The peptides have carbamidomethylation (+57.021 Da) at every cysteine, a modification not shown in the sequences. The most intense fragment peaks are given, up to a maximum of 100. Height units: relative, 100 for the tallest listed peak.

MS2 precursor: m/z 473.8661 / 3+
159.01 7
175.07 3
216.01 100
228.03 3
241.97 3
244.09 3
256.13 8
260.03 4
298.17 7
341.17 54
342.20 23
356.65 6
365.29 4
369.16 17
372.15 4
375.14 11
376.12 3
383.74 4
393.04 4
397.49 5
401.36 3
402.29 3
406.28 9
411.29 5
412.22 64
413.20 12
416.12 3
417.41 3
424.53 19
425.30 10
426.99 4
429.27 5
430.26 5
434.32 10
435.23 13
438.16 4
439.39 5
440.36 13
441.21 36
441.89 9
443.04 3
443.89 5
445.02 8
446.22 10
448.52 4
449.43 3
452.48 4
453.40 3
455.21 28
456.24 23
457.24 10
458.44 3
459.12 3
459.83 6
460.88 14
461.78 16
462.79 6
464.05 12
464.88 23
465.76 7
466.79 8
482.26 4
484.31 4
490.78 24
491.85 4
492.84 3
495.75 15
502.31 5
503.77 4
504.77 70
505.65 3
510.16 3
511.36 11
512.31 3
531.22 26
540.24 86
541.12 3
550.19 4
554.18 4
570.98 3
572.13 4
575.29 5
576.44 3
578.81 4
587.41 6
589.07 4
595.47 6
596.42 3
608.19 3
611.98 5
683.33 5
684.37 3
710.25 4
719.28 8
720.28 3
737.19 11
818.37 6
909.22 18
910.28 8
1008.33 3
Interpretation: DMS(ph)PPEGDVAPPK
Certainty: near certain
Calculated mass: 1418.5789 Da
Precursor error: -1.7 ppm
Bond coverage: 7 of 12
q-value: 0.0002
Observed mass: 1418.576 Da
Order taken from the database: D1-S3, G7-D8, P12-K13
Ions assigned:
* 244.09 = y2
* 341.17 = y3
* 369.16 = b6^2
* 406.28 = b8-98^2
* 412.22 = y4
* 413.20 = y4 M+1
* 441.21 = precursor-98^3
* 446.22 = b8-18^2 or y9-18^2
* 455.21 = y9^2 or b8^2
* 503.77 = y10^2
* 504.77 = b9^2
* 510.16 = b5-98
* 511.36 = y5
* 512.31 = y5 M+1
* 531.22 = b10-18^2
* 540.24 = b10^2
* 608.19 = b5
* 683.33 = y7
* 737.19 = b6
* 909.22 = b8
* 1008.33 = b9

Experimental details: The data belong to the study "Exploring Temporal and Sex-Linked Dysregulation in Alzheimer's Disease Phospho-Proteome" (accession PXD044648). The sample is from Mus musculus. Sample details: material: hippocampus; time: 9 months of age; extract: TiO2-enriched phosphopeptides. Cleaved with trypsin. MS/MS on LTQ Orbitrap Elite, fragmentation by CID. MS2 resolution: low (0.5 m/z tolerance).